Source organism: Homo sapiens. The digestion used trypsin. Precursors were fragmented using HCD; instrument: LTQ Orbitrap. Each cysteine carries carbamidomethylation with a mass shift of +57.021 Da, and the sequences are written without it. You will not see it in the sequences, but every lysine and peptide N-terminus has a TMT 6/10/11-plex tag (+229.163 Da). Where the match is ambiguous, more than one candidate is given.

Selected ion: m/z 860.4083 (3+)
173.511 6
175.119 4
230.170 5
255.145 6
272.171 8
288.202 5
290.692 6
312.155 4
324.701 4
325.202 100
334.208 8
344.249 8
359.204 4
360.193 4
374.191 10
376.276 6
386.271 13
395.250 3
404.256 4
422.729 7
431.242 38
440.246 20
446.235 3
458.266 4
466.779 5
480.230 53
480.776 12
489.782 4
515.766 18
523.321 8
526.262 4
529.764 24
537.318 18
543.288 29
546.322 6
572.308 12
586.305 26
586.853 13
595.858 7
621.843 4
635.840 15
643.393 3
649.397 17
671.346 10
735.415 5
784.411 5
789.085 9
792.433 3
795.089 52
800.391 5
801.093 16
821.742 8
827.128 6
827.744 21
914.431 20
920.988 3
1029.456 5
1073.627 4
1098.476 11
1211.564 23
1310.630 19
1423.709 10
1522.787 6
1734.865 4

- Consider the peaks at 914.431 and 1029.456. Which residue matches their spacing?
  The residue mass of aspartate (D) is 115.027, which matches the gap of 115.025.

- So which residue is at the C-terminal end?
  It is arginine (R).

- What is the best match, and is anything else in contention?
  RPPS(ph)PDVIVLS(ph)DNEQPSSPR, probability 99%

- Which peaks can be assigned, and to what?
  325.202 → b4-H3PO4 2+
480.230 → b6 2+
431.242 → b6-H3PO4 2+
543.288 → y5
586.305 → b8 2+
529.764 → b7 2+
1211.564 → y11-H3PO4
827.744 → precursor-H3PO4 3+
914.431 → y8
1310.630 → y12-H3PO4
537.318 → b8-H3PO4 2+
649.397 → b4-H3PO4
635.840 → b9 2+
586.853 → b9-H3PO4 2+
386.271 → b1
480.776 → b7-H3PO4 2+
1098.476 → y10-H3PO4
671.346 → y6
1423.709 → y13-H3PO4
374.191 → b4 2+
272.171 → y2
1522.787 → y14-H3PO4
255.145 → y2-NH3
290.692 → b3 2+
1029.456 → y9
800.391 → y7
230.170 → tag ion
784.411 → b12-H3PO4 2+
526.262 → y5-NH3
175.119 → y1
359.204 → y3
1734.865 → y16-H3PO4
312.155 → int PDV
1073.627 → b8-H3PO4
446.235 → y4
643.393 → b10-H3PO4 2+

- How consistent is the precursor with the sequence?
  We calculate m/z 860.4084, so the error is -0.1 ppm.